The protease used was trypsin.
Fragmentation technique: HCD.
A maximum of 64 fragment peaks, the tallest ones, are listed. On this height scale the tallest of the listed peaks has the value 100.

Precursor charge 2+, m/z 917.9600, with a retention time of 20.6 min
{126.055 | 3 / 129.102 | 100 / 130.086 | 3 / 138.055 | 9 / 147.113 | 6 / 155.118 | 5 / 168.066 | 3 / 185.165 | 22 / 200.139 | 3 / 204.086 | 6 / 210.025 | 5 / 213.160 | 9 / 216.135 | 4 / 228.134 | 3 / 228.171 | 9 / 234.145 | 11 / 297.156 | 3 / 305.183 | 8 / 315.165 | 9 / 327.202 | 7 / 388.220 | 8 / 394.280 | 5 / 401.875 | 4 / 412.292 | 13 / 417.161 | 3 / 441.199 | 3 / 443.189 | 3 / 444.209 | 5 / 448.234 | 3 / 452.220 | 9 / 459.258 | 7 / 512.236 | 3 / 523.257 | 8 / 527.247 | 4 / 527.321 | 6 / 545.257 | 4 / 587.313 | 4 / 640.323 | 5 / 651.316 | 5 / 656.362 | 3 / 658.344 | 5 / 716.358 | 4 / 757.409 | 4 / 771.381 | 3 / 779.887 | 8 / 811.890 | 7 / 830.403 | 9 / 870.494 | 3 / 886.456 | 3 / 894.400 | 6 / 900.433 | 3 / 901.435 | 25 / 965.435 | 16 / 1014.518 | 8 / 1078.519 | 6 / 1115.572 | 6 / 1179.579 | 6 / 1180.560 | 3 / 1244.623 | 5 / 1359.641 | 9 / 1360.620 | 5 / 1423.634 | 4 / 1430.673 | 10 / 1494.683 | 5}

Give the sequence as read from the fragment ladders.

The uncharged mass of the precursor at m/z 917.9600 (2+) is 1833.905 Da.

The y series goes from the C-terminus, and its starting value is water plus a proton (19.018):
y1 147.113: +128.095 = K
y2 234.145: +87.032 = S
y3 305.183: +71.038 = A
y4 452.220: +147.037 = M(+15.99)
y5 523.257: +71.037 = A
y6 651.316: +128.059 = Q
y8 894.400: +243.084 = a gap that could be D + Q, or E + N, or G + W
y9 965.435: +71.035 = A
y10 1078.519: +113.084 = L/I
y11 1179.579: +101.060 = T
y13 1423.634: +244.055 = a gap that could be D + E
y14 1494.683: +71.049 = A
How far from the last y ion to MH+? 340.23 = a gap (residues unknown)

b series, N-terminal end first, starting from the mass of a proton (1.007):
b2 213.160: +212.153 = a gap that could be L/I + V
b4 412.292: +199.132 = a gap that could be A + K
b5 527.321: +115.029 = D
b6 656.362: +129.041 = E
b7 757.409: +101.047 = T
b8 870.494: +113.085 = L/I

Between the cleavages of b 213.160 and y 1494.683, by the precursor mass: 128.08 = K

Sequence with mass gaps: [212.153]KADETLA[243.084]QAM[Oxidation]ASK. Read L as L or I.

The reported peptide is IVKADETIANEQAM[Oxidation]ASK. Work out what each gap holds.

212.153 Da is IV, whose residues add up to 212.152.
243.084 Da is NE, whose residues add up to 243.086.
Total: 1833.914 Da calculated, 1833.905 Da from the precursor.

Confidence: strong, 90%
Assigned peaks: 129.102 y1-H2O, 130.086 y1-NH3, 147.113 y1, 185.165 a2, 213.160 b2, 216.135 y2-H2O, 234.145 y2, 305.183 y3, 315.165 int KAD, 388.220 y4-CH4SO, 394.280 b4-H2O, 412.292 b4, 417.161 int ADET, 443.189 int ANEQ, 444.209 int KADE, 452.220 y4, 459.258 y5-CH4SO, 523.257 y5, 527.321 b5, 587.313 y6-CH4SO, 651.316 y6, 656.362 b6, 716.358 y7-CH4SO, 757.409 b7, 779.887 y15-CH4SO 2+, 811.890 y15 2+, 830.403 y8-CH4SO, 870.494 b8, 894.400 y8, 901.435 y9-CH4SO, 965.435 y9, 1014.518 y10-CH4SO, 1078.519 y10, 1115.572 y11-CH4SO, 1179.579 y11, 1359.641 y13-CH4SO, 1423.634 y13, 1430.673 y14-CH4SO, 1494.683 y14